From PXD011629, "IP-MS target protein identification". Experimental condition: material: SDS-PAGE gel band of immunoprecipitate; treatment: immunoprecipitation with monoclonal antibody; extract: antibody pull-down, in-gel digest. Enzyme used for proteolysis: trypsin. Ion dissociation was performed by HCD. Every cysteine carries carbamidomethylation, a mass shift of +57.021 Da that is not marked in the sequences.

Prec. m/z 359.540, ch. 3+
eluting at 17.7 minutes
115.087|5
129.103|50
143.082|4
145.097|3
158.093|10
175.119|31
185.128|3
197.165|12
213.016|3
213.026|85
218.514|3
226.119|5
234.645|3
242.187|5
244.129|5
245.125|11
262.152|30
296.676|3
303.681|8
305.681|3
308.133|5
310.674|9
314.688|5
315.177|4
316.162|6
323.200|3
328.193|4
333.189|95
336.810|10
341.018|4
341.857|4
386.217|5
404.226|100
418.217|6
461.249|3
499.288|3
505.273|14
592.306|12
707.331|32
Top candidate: KIKDSTAASR
Probability correct: 99%
Alternative assignments: none close
Formula: C44H81N15O16
Calculated mass: 1075.5986 Da
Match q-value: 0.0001
Fragment ions:
175.119	y_1+
262.152	y_2+
333.189	y_3+
404.226	y_4+
505.273	y_5+
592.306	y_6+
707.331	y_7+
418.217	y_8++
242.187	b_2+
158.093	y_1-NH3+
245.125	y_2-NH3+
315.177	y_3-H2O+
316.162	y_3-NH3+
386.217	y_4-H2O+
234.645	b_4-NH3++
328.193	b_6-H2O++
115.087	int. AA-CO
143.082	int. AA
244.129	int. KD